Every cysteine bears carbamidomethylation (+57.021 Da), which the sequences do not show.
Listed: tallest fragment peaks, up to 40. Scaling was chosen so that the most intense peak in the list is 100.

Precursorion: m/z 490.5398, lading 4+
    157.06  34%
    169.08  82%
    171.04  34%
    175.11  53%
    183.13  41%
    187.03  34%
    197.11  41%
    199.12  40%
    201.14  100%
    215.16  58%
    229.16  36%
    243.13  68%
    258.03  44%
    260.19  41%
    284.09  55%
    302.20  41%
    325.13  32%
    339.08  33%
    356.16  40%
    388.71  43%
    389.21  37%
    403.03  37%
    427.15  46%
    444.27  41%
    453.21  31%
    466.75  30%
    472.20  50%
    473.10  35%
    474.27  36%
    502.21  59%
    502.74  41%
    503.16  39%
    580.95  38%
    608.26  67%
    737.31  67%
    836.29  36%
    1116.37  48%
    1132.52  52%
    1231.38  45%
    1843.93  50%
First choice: VEGTGVRHPVQALLEIIK
Chance of being right: 99%
Mods: none | Formula: C88H151N25O25 | Calculated monoisotopic mass: 1958.1313 Da | Precursor mass error: -0.6 ppm | Explained intensity: 21% | Backbone bonds with an ion: 6 of 17 | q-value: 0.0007 | Protein: D-2-hydroxyglutarate dehydrogenase (ydiJ, P77748) | Organism: Escherichia coli | Neutral mass: 1958.130 Da
Fragment assignments:
260.19	y2
502.21	y4
229.16	b2
444.27	b5
836.29	b8
580.95	b11++
201.14	a2
258.03	a3

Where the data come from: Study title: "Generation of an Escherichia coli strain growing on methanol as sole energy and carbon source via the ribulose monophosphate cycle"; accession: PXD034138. Sample organism: Escherichia coli. Experimental condition: material: cells. Digestion protease: trypsin. For these measurements the instrument was Orbitrap Fusion Lumos. Fragments were measured at unit resolution, so match them within 0.5 m/z.